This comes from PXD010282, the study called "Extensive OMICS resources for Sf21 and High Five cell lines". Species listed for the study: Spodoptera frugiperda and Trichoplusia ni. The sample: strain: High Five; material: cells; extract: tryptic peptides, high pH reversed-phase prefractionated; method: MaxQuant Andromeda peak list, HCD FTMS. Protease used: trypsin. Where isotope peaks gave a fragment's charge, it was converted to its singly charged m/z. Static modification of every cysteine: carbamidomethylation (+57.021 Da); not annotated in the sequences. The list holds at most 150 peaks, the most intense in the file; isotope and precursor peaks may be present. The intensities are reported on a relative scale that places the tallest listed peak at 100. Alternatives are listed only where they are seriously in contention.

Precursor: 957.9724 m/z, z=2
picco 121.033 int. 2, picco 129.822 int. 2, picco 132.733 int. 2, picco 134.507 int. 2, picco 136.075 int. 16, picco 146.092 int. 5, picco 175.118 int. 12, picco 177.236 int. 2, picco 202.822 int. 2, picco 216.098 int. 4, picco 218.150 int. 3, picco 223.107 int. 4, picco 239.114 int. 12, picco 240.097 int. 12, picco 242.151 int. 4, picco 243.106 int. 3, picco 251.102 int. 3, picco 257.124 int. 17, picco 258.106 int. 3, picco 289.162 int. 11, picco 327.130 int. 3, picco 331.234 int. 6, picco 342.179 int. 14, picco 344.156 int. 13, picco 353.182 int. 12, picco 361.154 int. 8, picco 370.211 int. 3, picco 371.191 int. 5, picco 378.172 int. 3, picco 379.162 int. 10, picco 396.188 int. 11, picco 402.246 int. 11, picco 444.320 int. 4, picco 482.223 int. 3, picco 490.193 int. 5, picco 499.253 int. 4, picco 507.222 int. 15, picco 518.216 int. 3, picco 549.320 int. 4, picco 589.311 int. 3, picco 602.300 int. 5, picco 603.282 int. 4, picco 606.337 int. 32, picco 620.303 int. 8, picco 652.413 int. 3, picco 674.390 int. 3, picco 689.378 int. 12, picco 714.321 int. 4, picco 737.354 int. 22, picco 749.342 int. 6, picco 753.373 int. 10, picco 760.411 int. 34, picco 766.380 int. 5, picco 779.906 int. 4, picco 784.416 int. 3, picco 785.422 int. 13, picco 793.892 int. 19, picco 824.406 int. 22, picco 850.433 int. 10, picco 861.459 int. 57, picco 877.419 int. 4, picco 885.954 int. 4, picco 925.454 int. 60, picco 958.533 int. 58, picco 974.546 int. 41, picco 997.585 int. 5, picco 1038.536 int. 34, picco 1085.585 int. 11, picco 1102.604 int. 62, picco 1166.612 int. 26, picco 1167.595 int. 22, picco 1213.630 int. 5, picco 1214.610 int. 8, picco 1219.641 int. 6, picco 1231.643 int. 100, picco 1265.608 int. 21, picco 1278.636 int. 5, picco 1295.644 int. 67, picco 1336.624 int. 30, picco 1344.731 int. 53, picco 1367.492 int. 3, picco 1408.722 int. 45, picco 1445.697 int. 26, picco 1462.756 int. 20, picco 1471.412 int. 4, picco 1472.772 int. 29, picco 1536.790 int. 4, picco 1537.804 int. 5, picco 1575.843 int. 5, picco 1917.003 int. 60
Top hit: YSQQLEQLTAM(ox)GFLNR
How sure: 0.99
PTMs: oxidation on M11 | Molecular formula: C83H131N23O27S | Monoisotopic mass: 1913.9305 Da | Cleavages seen: 14 of 15 | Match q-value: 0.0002 | Measured neutral mass: 1913.930 Da
Ion assignments: 136.075 (immonium Y), 175.118 (y1), 223.107 (a2), 251.102 (b2), 289.162 (y2), 344.156 (internal-SQQ), 353.182 (internal-QLE-H2O), 361.154 (b3-H2O), 370.211 (internal-QQL), 371.191 (internal-QLE), 379.162 (b3), 402.246 (y3), 490.193 (b4-NH3), 499.253 (internal-QQLE), 507.222 (b4), 549.320 (y4), 589.311 (y5-NH3), 602.300 (b5-H2O), 603.282 (b5-NH3), 606.337 (y5), 620.303 (b5), 689.378 (y6-CH4SO), 749.342 (b6), 753.373 (y6), 760.411 (y7-CH4SO), 824.406 (y7), 861.459 (y8-CH4SO), 877.419 (b7), 925.454 (y8), 974.546 (y9-CH4SO), 1038.536 (y9), 1102.604 (y10-CH4SO), 1166.612 (y10), 1231.643 (y11-CH4SO), 1278.636 (y11-NH3), 1295.644 (y11), 1344.731 (y12-CH4SO), 1408.722 (y12), 1536.790 (y13), 1537.804 (y13 M+1)